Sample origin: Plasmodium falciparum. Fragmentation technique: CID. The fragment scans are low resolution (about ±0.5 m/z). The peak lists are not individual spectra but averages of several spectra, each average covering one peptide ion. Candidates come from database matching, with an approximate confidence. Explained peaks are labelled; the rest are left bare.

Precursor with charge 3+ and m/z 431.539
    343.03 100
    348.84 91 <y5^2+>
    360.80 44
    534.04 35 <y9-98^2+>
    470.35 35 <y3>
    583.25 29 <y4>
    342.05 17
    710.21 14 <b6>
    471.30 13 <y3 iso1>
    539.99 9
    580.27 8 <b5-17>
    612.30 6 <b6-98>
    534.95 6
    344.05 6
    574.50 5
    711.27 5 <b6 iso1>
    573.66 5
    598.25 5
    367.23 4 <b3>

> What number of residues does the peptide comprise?
10 residues in total.

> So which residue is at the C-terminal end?
Lysine, i.e. K.

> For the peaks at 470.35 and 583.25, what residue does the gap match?
The gap comes to 112.90. The residue that fits is leucine or isoleucine (L/I), residue mass 113.08.

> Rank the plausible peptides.
KAS[+79.9663]DDLLWHK
Confidence: firm

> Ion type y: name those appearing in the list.
y3, y4 and y5.

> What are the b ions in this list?
b3 and b6.

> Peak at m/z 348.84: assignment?
The signal at m/z 348.84 is annotated y5^2+: the last 5 residues (LLWHK), charge 2+.